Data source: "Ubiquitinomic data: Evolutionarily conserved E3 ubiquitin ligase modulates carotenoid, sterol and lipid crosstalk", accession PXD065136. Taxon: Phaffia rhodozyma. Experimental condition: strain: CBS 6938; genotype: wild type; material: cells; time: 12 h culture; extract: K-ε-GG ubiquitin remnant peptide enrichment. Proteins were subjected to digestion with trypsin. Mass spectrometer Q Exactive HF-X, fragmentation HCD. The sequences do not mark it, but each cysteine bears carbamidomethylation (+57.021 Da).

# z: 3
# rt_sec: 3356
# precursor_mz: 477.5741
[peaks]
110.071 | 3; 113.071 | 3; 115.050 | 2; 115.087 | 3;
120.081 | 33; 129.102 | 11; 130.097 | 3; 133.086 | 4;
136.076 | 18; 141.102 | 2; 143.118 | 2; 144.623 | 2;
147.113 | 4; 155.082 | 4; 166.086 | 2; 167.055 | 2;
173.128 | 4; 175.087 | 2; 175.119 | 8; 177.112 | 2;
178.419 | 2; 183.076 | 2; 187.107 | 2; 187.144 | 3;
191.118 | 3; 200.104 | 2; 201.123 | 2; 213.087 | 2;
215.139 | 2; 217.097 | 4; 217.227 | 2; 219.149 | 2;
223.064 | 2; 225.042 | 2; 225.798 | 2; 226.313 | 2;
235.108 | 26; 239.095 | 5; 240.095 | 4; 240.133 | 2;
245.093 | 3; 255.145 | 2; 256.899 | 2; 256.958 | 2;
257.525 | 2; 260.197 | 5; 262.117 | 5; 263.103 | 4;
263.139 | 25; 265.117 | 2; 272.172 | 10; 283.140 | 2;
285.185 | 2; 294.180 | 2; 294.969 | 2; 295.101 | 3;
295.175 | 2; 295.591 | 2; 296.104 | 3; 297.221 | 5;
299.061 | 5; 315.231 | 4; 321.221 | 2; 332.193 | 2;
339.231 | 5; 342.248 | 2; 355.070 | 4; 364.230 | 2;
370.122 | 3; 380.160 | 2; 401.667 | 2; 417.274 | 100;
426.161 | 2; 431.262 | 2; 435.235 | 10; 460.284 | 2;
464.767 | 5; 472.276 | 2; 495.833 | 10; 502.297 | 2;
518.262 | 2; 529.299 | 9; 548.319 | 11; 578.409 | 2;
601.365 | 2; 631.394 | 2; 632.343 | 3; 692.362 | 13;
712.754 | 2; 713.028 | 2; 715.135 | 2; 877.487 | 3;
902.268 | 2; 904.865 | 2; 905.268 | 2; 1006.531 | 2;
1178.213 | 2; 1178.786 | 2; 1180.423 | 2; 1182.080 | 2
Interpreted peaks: 175.119 -> y1 | 272.172 -> y2 | 435.235 -> y3 | 548.319 -> y4 | 877.487 -> y6 | 1006.531 -> y7 | 262.117 -> b2 | 255.145 -> y2-NH3 | 245.093 -> b2-NH3 | 120.081 -> imm F | 136.076 -> imm Y
Possible identities:
1. FNYESK[GG]IYPR (0.99)
Modified residues: a diglycine remnant of ubiquitin on K6; Formula: C66H95N17O19; Cleavages seen: 7 of 9; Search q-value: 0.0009; Organism: Phaffia rhodozyma